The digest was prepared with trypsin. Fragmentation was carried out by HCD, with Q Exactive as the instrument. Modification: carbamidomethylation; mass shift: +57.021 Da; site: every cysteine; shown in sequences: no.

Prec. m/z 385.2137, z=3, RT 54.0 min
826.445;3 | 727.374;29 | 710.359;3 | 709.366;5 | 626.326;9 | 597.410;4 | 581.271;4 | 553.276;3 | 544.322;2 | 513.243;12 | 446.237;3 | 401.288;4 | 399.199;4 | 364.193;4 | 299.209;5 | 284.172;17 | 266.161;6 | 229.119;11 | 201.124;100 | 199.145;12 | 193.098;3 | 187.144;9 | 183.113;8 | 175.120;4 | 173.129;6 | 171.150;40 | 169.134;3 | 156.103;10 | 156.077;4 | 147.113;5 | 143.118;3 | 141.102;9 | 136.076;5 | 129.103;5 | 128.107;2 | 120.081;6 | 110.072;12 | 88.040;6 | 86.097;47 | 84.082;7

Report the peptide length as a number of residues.
The peptide has 10 residues.

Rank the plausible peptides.
DIVVTINDHK
Match confidence: 0.99

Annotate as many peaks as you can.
[(84.082, "Imm-K-NH3"), (86.097, "Imm-L/I"), (88.040, "a1"), (110.072, "Imm-H"), (129.103, "y1-H2O"), (147.113, "y1"), (171.150, "VV-CO internal"), (199.145, "VV internal"), (201.124, "a2"), (229.119, "b2"), (266.161, "y2-H2O"), (284.172, "y2"), (364.193, "y6^2"), (399.199, "y3"), (513.243, "y4"), (626.326, "y5"), (709.366, "y6-H2O"), (727.374, "y6"), (826.445, "y7")]

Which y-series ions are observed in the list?
y1, y2, y3, y4, y5, y6 and y7.